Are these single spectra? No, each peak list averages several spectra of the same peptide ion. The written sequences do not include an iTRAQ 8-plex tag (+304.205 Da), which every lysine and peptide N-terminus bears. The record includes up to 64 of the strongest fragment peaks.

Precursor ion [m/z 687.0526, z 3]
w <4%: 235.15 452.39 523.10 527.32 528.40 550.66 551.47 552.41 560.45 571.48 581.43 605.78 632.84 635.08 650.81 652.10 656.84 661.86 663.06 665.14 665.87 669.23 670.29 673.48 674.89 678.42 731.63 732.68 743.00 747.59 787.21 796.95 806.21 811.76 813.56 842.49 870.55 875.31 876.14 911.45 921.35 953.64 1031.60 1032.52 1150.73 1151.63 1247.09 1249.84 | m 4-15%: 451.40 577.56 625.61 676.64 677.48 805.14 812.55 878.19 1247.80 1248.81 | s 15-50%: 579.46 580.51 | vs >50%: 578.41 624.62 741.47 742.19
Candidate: ASDPHPPAAVFVDK [99%]
Elemental formula: C80[13C]14H147N23[15N]2O26 | Matched intensity: 61% | Bond coverage: 3 of 13 | Organism: Arabidopsis thaliana | Stretches of unproven order: A1-D3, P4-P6, P7-D13
Peak annotations:
ion	m/z
y1	451.40
y1 M+1	452.39
b3-18	560.45
b3	578.41
b3 M+1	579.46
y9^2+ or b10^2+	624.62
y11-18^2+	732.68
y11^2+	741.47
b13^2+	805.14
y4 or b5	812.55
y8	1150.73
y8 M+1	1151.63
y9 or b10	1247.80

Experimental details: Sample origin: Arabidopsis thaliana. Fragmentation = CID. MS2 resolution: low (0.5 m/z tolerance).